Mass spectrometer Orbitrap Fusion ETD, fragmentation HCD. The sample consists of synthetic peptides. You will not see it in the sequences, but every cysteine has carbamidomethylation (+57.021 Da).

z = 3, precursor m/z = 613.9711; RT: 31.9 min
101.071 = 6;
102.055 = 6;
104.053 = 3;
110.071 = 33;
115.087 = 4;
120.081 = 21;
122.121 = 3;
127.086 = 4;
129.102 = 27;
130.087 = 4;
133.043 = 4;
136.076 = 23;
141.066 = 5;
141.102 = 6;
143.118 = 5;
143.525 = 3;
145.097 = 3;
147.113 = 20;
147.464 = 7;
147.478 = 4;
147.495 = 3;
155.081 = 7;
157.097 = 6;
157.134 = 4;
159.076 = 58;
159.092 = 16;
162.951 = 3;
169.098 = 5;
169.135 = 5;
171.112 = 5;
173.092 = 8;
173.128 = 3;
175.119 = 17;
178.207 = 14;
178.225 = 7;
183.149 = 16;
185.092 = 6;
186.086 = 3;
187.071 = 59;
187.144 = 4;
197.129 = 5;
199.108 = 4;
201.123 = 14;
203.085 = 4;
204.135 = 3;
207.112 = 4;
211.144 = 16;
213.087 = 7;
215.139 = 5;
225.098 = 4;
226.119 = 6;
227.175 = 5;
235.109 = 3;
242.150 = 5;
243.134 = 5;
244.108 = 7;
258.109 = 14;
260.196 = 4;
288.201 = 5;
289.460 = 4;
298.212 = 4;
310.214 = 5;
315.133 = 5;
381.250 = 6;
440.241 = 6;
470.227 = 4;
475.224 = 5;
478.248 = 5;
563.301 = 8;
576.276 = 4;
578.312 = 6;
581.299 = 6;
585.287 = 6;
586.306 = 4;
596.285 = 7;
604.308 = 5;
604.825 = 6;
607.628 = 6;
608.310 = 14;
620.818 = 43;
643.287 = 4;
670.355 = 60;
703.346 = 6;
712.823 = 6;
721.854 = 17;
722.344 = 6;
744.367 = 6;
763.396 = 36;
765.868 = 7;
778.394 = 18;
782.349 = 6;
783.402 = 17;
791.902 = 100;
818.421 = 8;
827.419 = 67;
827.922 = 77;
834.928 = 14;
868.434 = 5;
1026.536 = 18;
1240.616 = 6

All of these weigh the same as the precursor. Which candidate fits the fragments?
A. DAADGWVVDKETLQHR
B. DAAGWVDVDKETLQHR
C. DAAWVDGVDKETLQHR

Choose B, DAAGWVDVDKETLQHR.

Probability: 0.99
Fragment annotation: 175.119 -> y1, 440.241 -> y3, 783.402 -> y6, 1026.536 -> y8, 563.301 -> y9 2+, 1240.616 -> y10, 620.818 -> y10 2+, 670.355 -> y11 2+, 763.396 -> y12 2+, 791.902 -> y13 2+, 827.419 -> y14 2+, 187.071 -> b2, 258.109 -> b3, 315.133 -> b4, 818.421 -> y14-H2O 2+, 159.076 -> a2, 608.310 -> p-NH3 3+, 187.144 -> TL-CO internal, 197.129 -> TL-H2O internal, 215.139 -> TL internal, 242.150 -> LQ internal, 244.108 -> GW internal, 101.071 -> imm Q, 102.055 -> imm E, 110.071 -> imm H, 159.092 -> imm W, 827.922 -> y14 2+ M+1